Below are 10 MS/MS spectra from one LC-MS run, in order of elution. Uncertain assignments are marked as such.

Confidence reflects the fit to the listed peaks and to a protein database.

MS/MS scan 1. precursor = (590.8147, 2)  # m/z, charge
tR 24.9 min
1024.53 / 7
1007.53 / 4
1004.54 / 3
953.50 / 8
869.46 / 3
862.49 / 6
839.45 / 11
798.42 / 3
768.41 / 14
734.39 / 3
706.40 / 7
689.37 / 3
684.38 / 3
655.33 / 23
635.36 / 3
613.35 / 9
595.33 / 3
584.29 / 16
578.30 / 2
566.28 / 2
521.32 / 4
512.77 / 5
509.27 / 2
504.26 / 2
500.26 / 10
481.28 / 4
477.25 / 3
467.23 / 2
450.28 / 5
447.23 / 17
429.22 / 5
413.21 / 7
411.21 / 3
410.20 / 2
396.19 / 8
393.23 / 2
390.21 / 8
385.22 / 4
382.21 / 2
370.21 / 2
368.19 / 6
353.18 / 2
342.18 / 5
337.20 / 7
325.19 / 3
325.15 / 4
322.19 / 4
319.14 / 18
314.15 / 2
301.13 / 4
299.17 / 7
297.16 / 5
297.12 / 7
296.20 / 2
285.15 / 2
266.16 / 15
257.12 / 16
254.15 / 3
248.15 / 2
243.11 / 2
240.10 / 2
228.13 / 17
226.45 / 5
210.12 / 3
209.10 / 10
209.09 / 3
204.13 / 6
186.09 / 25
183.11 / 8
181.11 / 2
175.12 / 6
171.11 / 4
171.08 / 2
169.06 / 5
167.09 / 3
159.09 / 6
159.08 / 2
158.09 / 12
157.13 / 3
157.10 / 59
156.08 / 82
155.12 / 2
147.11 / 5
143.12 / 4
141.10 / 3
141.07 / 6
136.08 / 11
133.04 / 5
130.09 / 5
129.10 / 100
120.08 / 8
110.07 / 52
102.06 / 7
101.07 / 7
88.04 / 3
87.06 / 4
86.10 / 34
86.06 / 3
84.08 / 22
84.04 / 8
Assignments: y(1) +H at 156.08, y(2) +Y at 319.14, y(3) +K at 447.23, y(4) +H at 584.29, y(5) +A at 655.33, y(6) +L at 768.41, y(7) +A at 839.45, y(8) +N at 953.50, y(8)++ at 477.25, y(9) +A at 1024.53, y(9)++ at 512.77, b(2) +GV at 157.10, b(3) +A at 228.13, b(4) +N at 342.18, b(5) +A at 413.21, b(8) +LAH at 734.39, b(9) +K at 862.49, y(2)-H2O at 301.13, y(3)-H2O at 429.22, y(4)-H2O at 566.28, y(9)-NH3++ at 504.26, b(3)-H2O at 210.12, b(4)-NH3 at 325.15, b(5)-NH3 at 396.19, b(6)-NH3 at 509.27, a(2) at 129.10, a(5) at 385.22, a(8) at 706.40, VA-CO internal at 143.12, AN-CO internal at 158.09, VA internal at 171.11, AH-CO internal at 181.11, AN internal at 186.09, AH internal at 209.10, ANA internal at 257.12, HK internal at 266.16, VAN internal at 285.15, NAL internal at 299.17, LAH internal at 322.19, AHK internal at 337.20, ANAL internal at 370.21, ALAH internal at 393.23, LAHK internal at 450.28, AHKY internal at 500.26, K-NH3 immonium at 84.08, L/I immonium at 86.10, N immonium at 87.06, H immonium at 110.07, Y immonium at 136.08
Candidates, best first:
#1 GVANALAHKYH (0.99)
Calculated mass: 1179.6149 Da | Precursor mass error: -0.0 ppm | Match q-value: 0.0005

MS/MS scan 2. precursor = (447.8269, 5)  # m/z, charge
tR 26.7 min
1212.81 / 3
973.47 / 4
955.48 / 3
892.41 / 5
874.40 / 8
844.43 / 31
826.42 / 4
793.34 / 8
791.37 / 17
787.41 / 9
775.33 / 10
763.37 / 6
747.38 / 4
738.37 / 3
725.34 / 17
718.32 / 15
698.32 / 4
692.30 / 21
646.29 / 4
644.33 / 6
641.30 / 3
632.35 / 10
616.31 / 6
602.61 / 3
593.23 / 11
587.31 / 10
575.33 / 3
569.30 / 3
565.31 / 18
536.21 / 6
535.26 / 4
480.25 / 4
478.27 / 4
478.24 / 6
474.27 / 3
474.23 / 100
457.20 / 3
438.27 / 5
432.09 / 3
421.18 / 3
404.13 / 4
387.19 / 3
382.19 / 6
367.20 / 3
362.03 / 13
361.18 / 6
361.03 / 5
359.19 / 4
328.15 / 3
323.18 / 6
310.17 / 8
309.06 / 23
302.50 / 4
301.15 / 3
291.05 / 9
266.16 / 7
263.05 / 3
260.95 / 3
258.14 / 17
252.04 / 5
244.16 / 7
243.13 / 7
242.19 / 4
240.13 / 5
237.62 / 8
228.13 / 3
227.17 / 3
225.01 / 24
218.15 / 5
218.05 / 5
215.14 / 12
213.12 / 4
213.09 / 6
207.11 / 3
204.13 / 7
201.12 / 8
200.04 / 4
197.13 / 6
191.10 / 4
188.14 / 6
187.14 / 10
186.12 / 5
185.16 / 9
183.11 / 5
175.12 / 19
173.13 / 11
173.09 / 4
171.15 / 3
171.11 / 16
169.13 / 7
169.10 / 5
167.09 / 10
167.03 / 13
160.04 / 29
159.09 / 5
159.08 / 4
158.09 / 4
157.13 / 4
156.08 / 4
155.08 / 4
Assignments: y(2) +YK at 310.17, y(3) +K at 438.27, y(4) +H(cam) at 632.35, y(5) +D at 747.38, y(6) +P at 844.43, y(7) +E at 973.47, b(2) +VP at 197.13, b(7) at 692.30, b(8) +V at 791.37, b(9) +T at 892.41, y(6)-H2O at 826.42, y(7)-H2O++ at 478.24, y(8)-NH3++ at 535.26, b(9)-H2O at 874.40, a(2) at 169.13, a(8) at 763.37
Candidates, best first:
#1 VPGHEDGVTISGLEPDH(cam)KYK (0.65)
#2 VPGHEDGVTISGLEPD(cam)HKYK (0.05)
The doubt is over which residue is modified.

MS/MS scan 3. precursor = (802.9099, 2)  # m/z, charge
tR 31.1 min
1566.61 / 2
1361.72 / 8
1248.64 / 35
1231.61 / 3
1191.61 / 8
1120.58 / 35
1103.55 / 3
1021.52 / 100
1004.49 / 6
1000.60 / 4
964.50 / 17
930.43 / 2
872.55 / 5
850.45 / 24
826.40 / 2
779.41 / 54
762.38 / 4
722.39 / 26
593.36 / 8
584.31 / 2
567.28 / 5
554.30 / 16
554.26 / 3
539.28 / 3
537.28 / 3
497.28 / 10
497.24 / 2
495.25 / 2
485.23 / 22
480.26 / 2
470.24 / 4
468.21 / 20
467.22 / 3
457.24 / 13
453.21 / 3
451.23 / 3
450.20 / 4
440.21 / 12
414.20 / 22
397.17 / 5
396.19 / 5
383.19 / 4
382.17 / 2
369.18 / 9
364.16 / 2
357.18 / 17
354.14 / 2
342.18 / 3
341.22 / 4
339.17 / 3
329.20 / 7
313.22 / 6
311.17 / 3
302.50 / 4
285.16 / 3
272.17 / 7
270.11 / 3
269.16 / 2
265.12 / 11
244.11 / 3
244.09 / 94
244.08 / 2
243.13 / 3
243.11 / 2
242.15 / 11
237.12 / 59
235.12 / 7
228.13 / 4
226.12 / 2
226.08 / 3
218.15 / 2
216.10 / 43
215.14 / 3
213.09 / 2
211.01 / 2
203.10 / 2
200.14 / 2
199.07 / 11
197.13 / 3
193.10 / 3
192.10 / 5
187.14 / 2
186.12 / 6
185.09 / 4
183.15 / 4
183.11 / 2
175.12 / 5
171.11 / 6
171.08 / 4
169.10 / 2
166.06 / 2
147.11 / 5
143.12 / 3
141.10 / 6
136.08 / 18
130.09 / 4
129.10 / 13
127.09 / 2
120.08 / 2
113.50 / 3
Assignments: y(1) +R at 175.12, y(2) +P at 272.17, y(3) +G at 329.20, y(5) +PA at 497.28, y(6) +G at 554.30, y(8) +PA at 722.39, y(9) +G at 779.41, y(10) +A at 850.45, y(11) +N at 964.50, y(12) +G at 1021.52, y(13) +V at 1120.58, y(14) +A at 1191.61, y(15) +G at 1248.64, y(16) +I at 1361.72, b(2) +GE(cam) at 244.09, b(3) +I at 357.18, b(4) +G at 414.20, b(5) +A at 485.23, b(6) +V at 584.31, b(9) +GNA at 826.40, y(5)-NH3 at 480.26, y(6)-NH3 at 537.28, y(9)-NH3 at 762.38, y(12)-NH3 at 1004.49, y(13)-NH3 at 1103.55, y(15)-NH3 at 1231.61, b(2)-H2O at 226.08, b(3)-H2O at 339.17, b(4)-H2O at 396.19, b(5)-H2O at 467.22, a(2) at 216.10, a(5) at 457.24, PA-CO internal at 141.10, IG-CO internal at 143.12, PA internal at 169.10, IG internal at 171.11, AGP internal at 226.12, GAV internal at 228.13, IGA internal at 242.15, GNA internal at 243.11, GAVG internal at 285.16, IGAV internal at 341.22, AVGN internal at 342.18, PAGPAG internal at 451.23
Candidates, best first:
#1 GE(cam)IGAVGNAGPAGPAGPR (0.40)
#2 (cam)-GEIGAVGNAGPAGPAGPR (0.25)
The doubt is over which residue is modified.

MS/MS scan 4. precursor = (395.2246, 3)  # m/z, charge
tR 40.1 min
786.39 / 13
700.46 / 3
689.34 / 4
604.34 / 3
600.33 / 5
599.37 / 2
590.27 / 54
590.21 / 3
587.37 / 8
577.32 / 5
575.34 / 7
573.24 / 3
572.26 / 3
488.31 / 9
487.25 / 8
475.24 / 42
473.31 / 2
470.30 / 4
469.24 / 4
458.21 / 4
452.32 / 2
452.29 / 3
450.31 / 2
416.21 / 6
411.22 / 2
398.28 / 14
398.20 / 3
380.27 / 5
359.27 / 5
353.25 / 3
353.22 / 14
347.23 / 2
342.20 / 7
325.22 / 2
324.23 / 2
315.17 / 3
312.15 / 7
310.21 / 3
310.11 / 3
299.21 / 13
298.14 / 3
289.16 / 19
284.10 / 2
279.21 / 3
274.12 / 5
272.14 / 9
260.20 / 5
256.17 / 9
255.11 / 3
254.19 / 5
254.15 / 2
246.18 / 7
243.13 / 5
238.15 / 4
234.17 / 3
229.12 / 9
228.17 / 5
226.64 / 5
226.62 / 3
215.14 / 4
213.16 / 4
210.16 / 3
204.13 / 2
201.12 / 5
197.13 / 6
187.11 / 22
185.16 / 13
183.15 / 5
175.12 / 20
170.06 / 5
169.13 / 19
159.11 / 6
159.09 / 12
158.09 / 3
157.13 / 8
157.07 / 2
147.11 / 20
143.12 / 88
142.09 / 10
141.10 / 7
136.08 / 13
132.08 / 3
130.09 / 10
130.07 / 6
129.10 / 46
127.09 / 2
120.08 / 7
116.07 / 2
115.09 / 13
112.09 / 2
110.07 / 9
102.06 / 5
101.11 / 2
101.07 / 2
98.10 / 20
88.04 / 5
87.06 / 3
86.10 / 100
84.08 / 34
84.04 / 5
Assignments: y(1) +R at 175.12, y(2) +N at 289.16, y(3) +W at 475.24, y(4) +D at 590.27, y(5) +V at 689.34, y(6) +P at 786.39, b(2) +(cam)-IK at 299.21, b(3) +V at 398.28, y(1)-NH3 at 158.09, y(2)-NH3 at 272.14, y(3)-NH3 at 458.21, y(4)-H2O at 572.26, y(4)-NH3 at 573.24, b(2)-H2O++ at 141.10, b(3)-H2O at 380.27, a(1) at 143.12, VP-CO internal at 169.13, VP internal at 197.13, KV internal at 228.17, PVD internal at 312.15, KVP internal at 325.22, VPVD internal at 411.22, K-NH3 immonium at 84.08, L/I immonium at 86.10, N immonium at 87.06, D immonium at 88.04, K immonium at 101.11, R-NH3 immonium at 112.09, W immonium at 159.09
Candidates, best first:
#1 (cam)-IKVPVDWNR (0.60)
#2 IK(cam)VPVDWNR (0.15)
The doubt is over which residue is modified.

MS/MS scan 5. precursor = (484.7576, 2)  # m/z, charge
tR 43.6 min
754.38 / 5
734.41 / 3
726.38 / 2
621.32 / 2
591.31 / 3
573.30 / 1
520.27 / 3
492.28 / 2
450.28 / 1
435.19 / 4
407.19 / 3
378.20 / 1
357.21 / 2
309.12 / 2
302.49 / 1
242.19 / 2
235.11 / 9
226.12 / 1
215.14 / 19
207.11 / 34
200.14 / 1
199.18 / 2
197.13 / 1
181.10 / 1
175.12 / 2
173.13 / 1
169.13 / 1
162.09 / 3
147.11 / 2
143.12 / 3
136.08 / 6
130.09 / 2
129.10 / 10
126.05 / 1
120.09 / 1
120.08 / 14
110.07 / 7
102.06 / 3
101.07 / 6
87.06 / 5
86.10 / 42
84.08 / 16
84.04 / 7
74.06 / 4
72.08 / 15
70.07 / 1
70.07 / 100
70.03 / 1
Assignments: y(2) +PV at 215.14, y(3) +Y at 378.20, y(5) +KD at 621.32, y(6) +I at 734.41, b(2) +SF at 235.11, b(5) +IKD at 591.31, b(6) +Y at 754.38, y(2)-H2O at 197.13, b(5)-H2O at 573.30, a(2) at 207.11, a(6) at 726.38, IK internal at 242.19, IKD internal at 357.21, KDY internal at 407.19, IKDY internal at 520.27, P immonium at 70.07, V immonium at 72.08, K-NH3 immonium at 84.08, L/I immonium at 86.10, F immonium at 120.08, Y immonium at 136.08
Candidates, best first:
#1 SFIKDYPV (0.40)

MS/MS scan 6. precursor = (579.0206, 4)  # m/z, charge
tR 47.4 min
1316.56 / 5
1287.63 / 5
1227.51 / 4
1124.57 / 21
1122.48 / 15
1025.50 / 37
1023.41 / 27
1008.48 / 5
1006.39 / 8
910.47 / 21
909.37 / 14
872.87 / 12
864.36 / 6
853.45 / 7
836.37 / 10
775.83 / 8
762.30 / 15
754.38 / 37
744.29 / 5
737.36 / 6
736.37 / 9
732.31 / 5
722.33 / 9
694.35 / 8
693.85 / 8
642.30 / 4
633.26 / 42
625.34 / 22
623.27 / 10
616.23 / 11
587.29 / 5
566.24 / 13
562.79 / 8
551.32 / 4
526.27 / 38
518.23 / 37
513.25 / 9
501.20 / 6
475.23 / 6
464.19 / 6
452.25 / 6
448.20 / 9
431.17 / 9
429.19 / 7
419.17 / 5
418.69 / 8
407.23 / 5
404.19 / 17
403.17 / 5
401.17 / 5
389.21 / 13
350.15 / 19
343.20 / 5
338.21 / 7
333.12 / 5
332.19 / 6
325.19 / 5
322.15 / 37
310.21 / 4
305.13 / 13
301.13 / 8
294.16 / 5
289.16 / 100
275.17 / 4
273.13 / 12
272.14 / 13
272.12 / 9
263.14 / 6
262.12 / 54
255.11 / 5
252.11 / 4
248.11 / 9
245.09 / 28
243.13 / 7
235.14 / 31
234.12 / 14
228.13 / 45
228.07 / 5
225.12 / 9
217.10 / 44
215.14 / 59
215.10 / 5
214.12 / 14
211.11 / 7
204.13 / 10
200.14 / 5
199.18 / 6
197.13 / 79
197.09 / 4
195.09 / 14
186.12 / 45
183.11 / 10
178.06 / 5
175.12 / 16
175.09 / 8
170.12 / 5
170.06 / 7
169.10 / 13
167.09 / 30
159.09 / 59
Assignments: y(1) +R at 175.12, y(2) +N at 289.16, y(3) +D at 404.19, y(4) +N at 518.23, y(5) +D at 633.26, y(6) +E at 762.30, y(7) +F at 909.37, y(8) +N at 1023.41, y(9) +V at 1122.48, y(10) +H(cam) at 1316.56, y(11)++ +F at 732.31, y(12)++ +S at 775.83, y(14)++ +GH at 872.87, b(2) +EI at 243.13, y(2)-NH3 at 272.14, y(4)-NH3 at 501.20, y(5)-NH3 at 616.23, y(6)-H2O at 744.29, y(8)-NH3 at 1006.39, y(14)-NH3++ at 864.36, b(2)-H2O at 225.12, b(3)-H2O at 338.21, b(4)-H2O at 452.25, b(5)-H2O at 551.32, b(10)-H2O++ at 587.29, b(12)-H2O++ at 693.85, a(2) at 215.14, VGH internal at 294.16, SFH(cam) internal at 429.19, b(12)-H2O++ 13C at 694.35
Candidates, best first:
#1 EIINVGHSFH(cam)VNFEDNDNR (0.85)
Calculated mass: 2312.0570 Da | Precursor mass error: -1.6 ppm | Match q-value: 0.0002 | Taxon: Homo sapiens

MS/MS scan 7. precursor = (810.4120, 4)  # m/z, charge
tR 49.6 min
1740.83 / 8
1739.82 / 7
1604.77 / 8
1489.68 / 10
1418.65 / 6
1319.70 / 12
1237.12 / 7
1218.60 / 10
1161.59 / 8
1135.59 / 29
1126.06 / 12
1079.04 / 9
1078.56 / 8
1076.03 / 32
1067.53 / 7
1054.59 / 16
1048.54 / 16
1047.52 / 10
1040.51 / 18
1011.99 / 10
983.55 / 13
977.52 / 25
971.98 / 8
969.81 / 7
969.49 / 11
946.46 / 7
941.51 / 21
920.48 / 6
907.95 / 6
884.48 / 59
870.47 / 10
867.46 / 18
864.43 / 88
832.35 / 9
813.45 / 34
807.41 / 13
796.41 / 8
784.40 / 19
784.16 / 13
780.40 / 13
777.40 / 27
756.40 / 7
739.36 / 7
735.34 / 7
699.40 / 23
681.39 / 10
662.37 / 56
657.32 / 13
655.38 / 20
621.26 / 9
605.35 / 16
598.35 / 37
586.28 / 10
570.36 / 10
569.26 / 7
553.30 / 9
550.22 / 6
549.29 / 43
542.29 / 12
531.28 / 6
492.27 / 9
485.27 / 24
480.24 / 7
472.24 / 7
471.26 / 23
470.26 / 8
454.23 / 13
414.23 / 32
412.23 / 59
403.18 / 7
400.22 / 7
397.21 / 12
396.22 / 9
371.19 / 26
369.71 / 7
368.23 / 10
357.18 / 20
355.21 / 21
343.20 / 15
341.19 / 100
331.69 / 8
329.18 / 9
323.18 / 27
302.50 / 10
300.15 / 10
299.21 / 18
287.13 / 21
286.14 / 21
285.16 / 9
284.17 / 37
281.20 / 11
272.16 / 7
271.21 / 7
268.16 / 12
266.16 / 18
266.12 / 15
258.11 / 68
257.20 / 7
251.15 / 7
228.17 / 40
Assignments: no assignments
Candidates, best first: unidentified

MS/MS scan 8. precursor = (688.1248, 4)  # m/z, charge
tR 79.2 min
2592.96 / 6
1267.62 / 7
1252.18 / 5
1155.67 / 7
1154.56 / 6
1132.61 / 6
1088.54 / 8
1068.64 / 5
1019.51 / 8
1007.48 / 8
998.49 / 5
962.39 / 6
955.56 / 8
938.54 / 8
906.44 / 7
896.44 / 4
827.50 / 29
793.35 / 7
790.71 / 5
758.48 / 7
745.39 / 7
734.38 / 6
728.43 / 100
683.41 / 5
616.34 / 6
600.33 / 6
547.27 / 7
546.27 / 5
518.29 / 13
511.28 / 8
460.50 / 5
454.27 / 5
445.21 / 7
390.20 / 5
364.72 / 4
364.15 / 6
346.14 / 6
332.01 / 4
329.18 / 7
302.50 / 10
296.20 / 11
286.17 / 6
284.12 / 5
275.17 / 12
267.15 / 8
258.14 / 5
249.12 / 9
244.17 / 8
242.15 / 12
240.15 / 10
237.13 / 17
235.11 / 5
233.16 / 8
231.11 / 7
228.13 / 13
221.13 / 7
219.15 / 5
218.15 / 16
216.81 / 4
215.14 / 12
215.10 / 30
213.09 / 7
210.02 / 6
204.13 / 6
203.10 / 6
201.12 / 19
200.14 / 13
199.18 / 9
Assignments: y(2) +AK at 218.15, y(3) +D(cam) at 390.20, y(4) +K at 518.29, y(6) +PL at 728.43, y(6)++ at 364.72, y(7) +V at 827.50, y(8) +Q at 955.56, y(9) +L at 1068.64, y(10) +S at 1155.67, b(2) +VD at 215.10, y(2)-H2O at 200.14, y(2)-NH3 at 201.12, y(8)-NH3 at 938.54, b(4)-H2O at 445.21, SLQ internal at 329.18, DFT-H2O internal at 346.14, DFT internal at 364.15, PLKD(cam) internal at 511.28
Candidates, best first:
#1 VDFTLSSERDFALLSLQVPLKD(cam)AK (0.30)
#2 VDFTLSSERDFALLSLQVPLK(cam)DAK (0.05)
The doubt is over which residue is modified.

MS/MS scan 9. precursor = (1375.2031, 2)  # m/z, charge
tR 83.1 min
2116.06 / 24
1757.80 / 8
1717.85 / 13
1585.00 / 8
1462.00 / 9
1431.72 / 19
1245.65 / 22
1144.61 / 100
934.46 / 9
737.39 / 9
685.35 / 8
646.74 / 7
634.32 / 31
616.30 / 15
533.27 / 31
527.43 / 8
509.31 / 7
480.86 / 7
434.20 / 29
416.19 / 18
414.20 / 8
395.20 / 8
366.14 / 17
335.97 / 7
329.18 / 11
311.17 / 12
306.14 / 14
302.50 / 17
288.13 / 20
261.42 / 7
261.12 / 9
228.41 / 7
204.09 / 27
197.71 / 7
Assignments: y(3) +GYR at 395.20, y(6) +QLT at 737.39, y(10) at 1144.61, y(11) +T at 1245.65, y(12) +W at 1431.72, y(15) +SAQ at 1717.85, y(19) at 2116.06, b(2) +(cam)-FT at 306.14, b(3) +Q at 434.20, b(4) +V at 533.27, b(5) +T at 634.32, b(2)-H2O at 288.13, b(3)-H2O at 416.19, b(5)-H2O at 616.30, PNV internal at 311.17, TQV internal at 329.18
Candidates, best first:
#1 (cam)-FTQVTPTSLSAQWTPPNVQLTGYR (0.40)

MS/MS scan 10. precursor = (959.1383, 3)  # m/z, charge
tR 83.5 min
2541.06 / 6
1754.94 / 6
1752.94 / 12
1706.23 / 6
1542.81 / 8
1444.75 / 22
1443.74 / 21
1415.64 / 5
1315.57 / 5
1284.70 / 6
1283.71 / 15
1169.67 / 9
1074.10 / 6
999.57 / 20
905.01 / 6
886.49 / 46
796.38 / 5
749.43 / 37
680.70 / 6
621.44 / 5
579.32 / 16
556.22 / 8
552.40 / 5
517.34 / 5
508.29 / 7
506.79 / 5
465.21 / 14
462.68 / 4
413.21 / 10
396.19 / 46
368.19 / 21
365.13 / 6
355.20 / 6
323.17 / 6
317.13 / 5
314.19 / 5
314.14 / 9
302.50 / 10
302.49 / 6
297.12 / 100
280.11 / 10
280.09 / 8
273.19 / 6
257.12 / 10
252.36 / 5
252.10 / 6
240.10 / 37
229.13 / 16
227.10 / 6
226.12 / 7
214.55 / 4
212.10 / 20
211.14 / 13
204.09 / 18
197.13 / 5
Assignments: y(4) at 508.29, y(5) +A at 579.32, y(7) +GI at 749.43, y(8) +H at 886.49, y(9) +I at 999.57, y(11) +GL at 1169.67, y(12) +N at 1283.71, y(13) +C(cam) at 1443.74, y(14) +V at 1542.81, y(16) +PL at 1752.94, b(2) +(cam)-QA at 257.12, b(3) +G at 314.14, b(4) +V at 413.21, b(2)-NH3 at 240.10, b(3)-NH3 at 297.12, b(4)-NH3 at 396.19, b(5)-NH3 at 556.22, b(13)-H2O at 1315.57, b(14)-NH3 at 1415.64, a(2) at 229.13, PL internal at 211.14, GVC(cam) internal at 317.13, GSPL internal at 355.20, C(cam)FG internal at 365.13, y(13) 13C at 1444.75
Candidates, best first:
#1 (cam)-QAGVC(cam)FGDSGSPLVC(cam)NGLIHGIASFVR (0.35)

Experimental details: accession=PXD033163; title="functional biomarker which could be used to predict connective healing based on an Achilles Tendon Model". The sample was taken from Homo sapiens. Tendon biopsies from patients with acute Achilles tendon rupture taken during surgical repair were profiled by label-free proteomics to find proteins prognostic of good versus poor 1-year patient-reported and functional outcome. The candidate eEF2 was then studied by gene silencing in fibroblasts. Recorded for this sample: material: Achilles tendon biopsy; clinical group: acute Achilles tendon rupture; method: C18 nanoLC, Q Exactive HF, data-dependent HCD. Digestion: trypsin. For these spectra the fragmentation method was HCD.